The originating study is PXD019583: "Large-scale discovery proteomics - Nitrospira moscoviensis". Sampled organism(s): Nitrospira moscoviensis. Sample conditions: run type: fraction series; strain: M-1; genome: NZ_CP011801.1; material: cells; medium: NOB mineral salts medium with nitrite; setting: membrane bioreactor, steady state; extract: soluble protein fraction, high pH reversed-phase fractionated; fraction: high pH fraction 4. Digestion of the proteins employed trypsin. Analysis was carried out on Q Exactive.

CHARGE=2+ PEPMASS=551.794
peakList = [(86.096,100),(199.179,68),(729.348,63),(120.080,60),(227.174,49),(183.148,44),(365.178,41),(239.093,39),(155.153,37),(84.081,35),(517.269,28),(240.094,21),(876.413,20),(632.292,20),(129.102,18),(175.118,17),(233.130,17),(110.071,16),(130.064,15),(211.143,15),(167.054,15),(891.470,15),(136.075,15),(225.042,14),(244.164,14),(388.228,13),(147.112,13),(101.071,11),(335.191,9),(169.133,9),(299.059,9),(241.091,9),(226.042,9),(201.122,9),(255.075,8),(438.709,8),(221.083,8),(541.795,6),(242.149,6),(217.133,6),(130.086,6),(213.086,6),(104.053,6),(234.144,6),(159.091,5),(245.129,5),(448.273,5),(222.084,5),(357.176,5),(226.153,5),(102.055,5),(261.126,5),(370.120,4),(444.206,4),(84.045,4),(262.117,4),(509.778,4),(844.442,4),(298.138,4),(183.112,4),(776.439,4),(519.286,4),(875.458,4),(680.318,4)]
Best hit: LLFPDEAAAR [0.99]
Modified residues: none
Calculated mass: 1101.5819 Da
Backbone bonds with an ion: 6 of 9
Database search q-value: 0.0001
Measured neutral mass: 1101.573 Da
Residues the ladder does not order: none
Ion assignments: 84.045 is imm E-18; 86.096 is imm L/I; 102.055 is imm E; 120.080 is imm F; 175.118 is y1; 199.179 is a2; 213.086 is internal PD; 227.174 is b2; 365.178 is y7^2; 388.228 is y4; 438.709 is y8^2; 517.269 is y5; 632.292 is y6; 729.348 is y7; 876.413 is y8